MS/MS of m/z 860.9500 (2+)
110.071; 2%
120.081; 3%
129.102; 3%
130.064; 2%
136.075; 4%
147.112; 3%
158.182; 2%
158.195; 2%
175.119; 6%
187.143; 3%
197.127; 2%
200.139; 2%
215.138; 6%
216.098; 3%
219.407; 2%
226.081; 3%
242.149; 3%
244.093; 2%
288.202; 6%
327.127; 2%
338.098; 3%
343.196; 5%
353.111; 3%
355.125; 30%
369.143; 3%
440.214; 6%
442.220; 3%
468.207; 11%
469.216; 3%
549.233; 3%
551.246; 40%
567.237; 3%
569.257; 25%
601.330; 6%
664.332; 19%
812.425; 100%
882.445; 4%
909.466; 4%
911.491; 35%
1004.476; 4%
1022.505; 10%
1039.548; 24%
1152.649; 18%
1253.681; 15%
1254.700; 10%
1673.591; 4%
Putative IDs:
* [Gln->pyro-Glu]-QNEITLQVPNPSELR | 99%
Calculated monoisotopic mass: 1719.8792 Da; Share of listed intensity explained: 84%; Bond coverage: 10 of 14; Protein: Dysbindin (DTNBP1, Q96EV8); Location: 278-292; Protein's organism: Homo sapiens; Precursor neutral mass: 1719.885 Da
Labelled peaks: 175.119 (y1), 187.143 (internal IT-CO), 197.127 (internal VP), 215.138 (internal IT), 216.098 (internal NE-CO), 226.081 (b2), 242.149 (internal LQ), 244.093 (internal NE), 288.202 (y2), 327.127 (a3), 338.098 (b3-NH3), 343.196 (internal TLQ), 355.125 (b3), 440.214 (a4), 468.207 (b4), 551.246 (b5-H2O), 569.257 (b5), 601.330 (y5), 664.332 (b6-H2O), 812.425 (y7), 909.466 (b8), 911.491 (y8), 1039.548 (y9), 1152.649 (y10), 1253.681 (y11)

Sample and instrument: The sample was prepared from Homo sapiens. Fragmentation was carried out by HCD.